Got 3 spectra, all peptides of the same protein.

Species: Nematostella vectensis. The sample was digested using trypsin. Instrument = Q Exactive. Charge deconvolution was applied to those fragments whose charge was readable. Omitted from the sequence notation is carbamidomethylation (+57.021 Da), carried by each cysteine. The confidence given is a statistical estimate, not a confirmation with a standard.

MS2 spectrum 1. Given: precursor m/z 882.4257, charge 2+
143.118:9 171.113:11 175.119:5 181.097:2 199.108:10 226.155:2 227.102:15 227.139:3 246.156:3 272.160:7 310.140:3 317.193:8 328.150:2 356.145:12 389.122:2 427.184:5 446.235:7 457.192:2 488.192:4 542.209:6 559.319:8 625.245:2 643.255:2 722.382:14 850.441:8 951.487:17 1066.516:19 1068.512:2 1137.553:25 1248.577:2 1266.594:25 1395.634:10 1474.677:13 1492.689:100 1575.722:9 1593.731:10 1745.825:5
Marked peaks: y1 (175.119), y2 (246.156), y3 (317.193), y4 (446.235), y5 (559.319), y6 (722.382), y7 (850.441), y8 (951.487), y9 (1066.516), y10 (1137.553), y11 (1266.594), y12 (1395.634), y13 (1492.689), y14 (1593.731), b2 (171.113), b3 (272.160), y11-H2O (1248.577), y13-H2O (1474.677), y14-H2O (1575.722), a2 (143.118), internal TP-H2O (181.097), internal TP (199.108), internal PE (227.102), internal TPE-H2O (310.140), internal TPE (328.150), internal PEE (356.145), internal PEEA (427.184), internal TPEE (457.192), internal PEEAD (542.209), internal PEEADT (643.255)
Candidates, best first: {"GLTPEEADTQYLEAAR": "very strong, 99%"}

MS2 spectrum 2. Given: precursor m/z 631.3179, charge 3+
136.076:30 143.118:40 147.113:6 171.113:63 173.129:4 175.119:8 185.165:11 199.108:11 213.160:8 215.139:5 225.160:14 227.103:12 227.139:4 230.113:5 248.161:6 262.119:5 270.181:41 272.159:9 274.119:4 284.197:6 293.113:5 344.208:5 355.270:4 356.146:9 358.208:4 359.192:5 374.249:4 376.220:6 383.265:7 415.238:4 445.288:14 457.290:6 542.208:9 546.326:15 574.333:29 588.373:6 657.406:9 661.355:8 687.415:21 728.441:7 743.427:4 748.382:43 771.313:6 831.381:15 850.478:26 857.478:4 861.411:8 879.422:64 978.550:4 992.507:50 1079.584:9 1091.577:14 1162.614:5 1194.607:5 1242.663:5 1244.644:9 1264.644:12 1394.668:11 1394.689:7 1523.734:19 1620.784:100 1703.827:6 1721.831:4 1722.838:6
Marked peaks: y1 (147.113), y3 (374.249), y4 (445.288), y5 (574.333), y6 (687.415), y6++ (344.208), y7 (850.478), y9 (1079.584), y10 (1194.607), y12 (1394.689), y13 (1523.734), y14 (1620.784), y15 (1721.831), b2 (171.113), b3 (272.159), y15-H2O (1703.827), a2 (143.118), internal TP (199.108), internal LT (215.139), internal PE (227.103), internal TQ (230.113), internal PEE (356.146), internal PEEAD (542.208), Y immonium (136.076), y15 isotope (1722.838)
Candidates, best first: {"GLTPEEADTQYLEAARK": "very strong, 99%"}

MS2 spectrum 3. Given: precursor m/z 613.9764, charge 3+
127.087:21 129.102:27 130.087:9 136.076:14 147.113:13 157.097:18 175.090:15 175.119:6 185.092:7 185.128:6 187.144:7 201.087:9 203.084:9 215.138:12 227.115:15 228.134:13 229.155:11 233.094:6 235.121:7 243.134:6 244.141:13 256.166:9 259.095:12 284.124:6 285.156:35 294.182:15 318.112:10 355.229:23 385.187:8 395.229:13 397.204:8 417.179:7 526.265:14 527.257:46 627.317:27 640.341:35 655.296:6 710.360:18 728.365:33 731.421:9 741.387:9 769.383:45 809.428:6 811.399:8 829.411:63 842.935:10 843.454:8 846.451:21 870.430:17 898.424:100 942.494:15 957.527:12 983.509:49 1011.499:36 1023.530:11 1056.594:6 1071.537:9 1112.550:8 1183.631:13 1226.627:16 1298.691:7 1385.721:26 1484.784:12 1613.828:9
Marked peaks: y1 (147.113), y2 (294.182), y3 (395.229), y4 (526.265), y5 (627.317), y6 (728.365), y7 (829.411), y8 (942.494), y9 (1071.537), b2 (244.141), b5 (527.257), b6 (640.341), b7 (769.383), b8 (898.424), b9 (1011.499), b10 (1112.550), y1-H2O (129.102), y1-NH3 (130.087), y6-H2O (710.360), y7-H2O (811.399), b2-NH3 (227.115), a7 (741.387), a8 (870.430), a9 (983.509), internal LT-CO (187.144), internal LT (215.138), internal TM (233.094), internal EL (243.134), internal PGE (284.124), internal PGELEE (655.296)
Candidates, best first: {"SRPGELEELTTTMTFK": "very strong, 99%"}

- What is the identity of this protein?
  FERM domain-containing protein (NEMVEDRAFT_v1g21807, A7SJJ3).

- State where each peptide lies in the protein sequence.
  GLTPEEADTQYLEAAR (150-165), GLTPEEADTQYLEAARK (150-166), SRPGELEELTTTMTFK (225-240).

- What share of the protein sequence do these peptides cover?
  33 of its 316 residues (10%).